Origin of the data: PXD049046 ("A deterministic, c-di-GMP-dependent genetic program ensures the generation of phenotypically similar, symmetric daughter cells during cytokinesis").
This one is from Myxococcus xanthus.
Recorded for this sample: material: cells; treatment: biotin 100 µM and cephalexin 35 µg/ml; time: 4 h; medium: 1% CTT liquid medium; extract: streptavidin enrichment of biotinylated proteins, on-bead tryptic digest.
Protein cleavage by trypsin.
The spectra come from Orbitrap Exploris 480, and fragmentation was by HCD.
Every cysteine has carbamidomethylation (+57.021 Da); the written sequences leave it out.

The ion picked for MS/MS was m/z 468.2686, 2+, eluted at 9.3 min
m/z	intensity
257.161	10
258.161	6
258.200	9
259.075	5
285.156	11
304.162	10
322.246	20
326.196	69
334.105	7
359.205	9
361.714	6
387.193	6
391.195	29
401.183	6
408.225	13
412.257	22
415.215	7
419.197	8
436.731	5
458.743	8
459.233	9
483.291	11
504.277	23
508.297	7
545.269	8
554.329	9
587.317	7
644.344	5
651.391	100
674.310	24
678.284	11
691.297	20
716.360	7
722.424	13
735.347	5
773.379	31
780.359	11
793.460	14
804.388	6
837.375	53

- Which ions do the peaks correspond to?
  257.161	a4
285.156	b4
326.196	y7++
361.714	y8++
408.225	internal PAAPA
412.257	y4
483.291	y5
554.329	y6
651.391	y7
722.424	y8
793.460	y9

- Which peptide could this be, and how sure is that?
  1) AAAAPAAPAPK, probability 99%

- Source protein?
  Protein kinase (BHS09_05585, A0AAE6KQS2), residues 223 to 233; it is shared, with other genes numbering 1.